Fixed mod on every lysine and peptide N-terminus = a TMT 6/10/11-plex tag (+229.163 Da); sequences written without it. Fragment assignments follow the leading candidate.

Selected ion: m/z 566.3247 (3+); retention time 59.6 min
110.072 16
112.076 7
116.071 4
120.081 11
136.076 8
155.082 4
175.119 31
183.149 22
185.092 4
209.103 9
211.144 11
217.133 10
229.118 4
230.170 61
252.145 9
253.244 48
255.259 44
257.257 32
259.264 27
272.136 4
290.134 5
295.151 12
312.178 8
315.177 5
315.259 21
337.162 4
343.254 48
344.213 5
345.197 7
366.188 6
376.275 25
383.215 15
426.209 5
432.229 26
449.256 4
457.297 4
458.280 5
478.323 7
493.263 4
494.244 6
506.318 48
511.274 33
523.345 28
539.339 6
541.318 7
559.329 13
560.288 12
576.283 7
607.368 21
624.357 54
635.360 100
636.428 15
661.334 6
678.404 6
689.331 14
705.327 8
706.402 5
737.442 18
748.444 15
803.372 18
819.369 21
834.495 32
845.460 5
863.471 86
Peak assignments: 175.119 = y1, 312.178 = y2, 383.215 = y3, 511.274 = y4, 624.357 = y5, 737.442 = y6, 834.495 = y7, 343.254 = b1, 506.318 = b2, 635.360 = b3, 748.444 = b4, 863.471 = b5, 295.151 = y2-NH3, 366.188 = y3-NH3, 493.263 = y4-H2O, 494.244 = y4-NH3, 845.460 = b5-H2O, 315.259 = a1, 478.323 = a2, 607.368 = a3, 183.149 = int PL-CO, 209.103 = int AH, 211.144 = int PL, 229.118 = int ID, 337.162 = int QAH, 110.072 = immonium H, 136.076 = immonium Y, 230.170 = tag ion
Ranked matches:
- IYEIDPLLQAHR | very strong
Mods: only the fixed ones | Matched intensity: 60% | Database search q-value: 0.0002 | Observed mass: 1695.952 Da | Order not fixed by the main ion series: none

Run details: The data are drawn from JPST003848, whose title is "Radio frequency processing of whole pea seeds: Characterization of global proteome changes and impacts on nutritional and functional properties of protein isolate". This sample is of Lathyrus oleraceus subsp. oleraceus origin. The sample: material: seed protein isolate. Enzymatic digestion was performed using trypsin. The mass spectrometer was Q Exactive.